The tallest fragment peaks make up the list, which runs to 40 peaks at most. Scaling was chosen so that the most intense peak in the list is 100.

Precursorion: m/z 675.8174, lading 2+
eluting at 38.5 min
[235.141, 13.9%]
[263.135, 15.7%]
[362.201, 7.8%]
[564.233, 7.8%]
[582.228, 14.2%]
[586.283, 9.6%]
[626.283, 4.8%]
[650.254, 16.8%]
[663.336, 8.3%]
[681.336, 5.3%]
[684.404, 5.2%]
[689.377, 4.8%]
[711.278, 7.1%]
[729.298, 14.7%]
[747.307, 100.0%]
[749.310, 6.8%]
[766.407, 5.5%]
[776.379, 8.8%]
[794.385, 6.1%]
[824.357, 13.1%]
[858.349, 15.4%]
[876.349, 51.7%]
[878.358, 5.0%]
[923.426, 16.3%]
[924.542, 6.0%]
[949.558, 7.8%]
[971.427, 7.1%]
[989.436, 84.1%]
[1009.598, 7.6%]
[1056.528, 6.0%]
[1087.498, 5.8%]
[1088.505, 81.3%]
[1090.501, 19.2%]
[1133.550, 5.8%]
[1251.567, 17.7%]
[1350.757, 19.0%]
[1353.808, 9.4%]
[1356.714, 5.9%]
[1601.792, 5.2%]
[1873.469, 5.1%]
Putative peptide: VYVIEPHSMEF
ID confidence: almost certain
Alternatives: none close
Formula: C63H91N13O18S | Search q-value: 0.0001 | From protein: Nuclear pore membrane glycoprotein 210 (NUP210, Q8TEM1) | Protein's organism: Homo sapiens | Order not fixed by the main ion series: H7-M9, E10-F11
Explained peaks: 650.254 [y5], 747.307 [y6], 876.349 [y7], 989.436 [y8], 1088.505 [y9], 1251.567 [y10], 626.283 [y10++], 263.135 [b2], 362.201 [b3], 1056.528 [b9], 729.298 [y6-H2O], 858.349 [y7-H2O], 971.427 [y8-H2O], 235.141 [a2], 582.228 [internal PHSME]

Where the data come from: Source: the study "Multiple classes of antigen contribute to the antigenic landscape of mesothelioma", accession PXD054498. Species of origin: Homo sapiens. Sample conditions: material: pleural effusion cells; clinical group: epithelioid malignant pleural mesothelioma; extract: HLA class I peptides (W6/32 immunoprecipitation). Protease digestion: not performed. Instrument: Bruker Daltonics timsTOF series.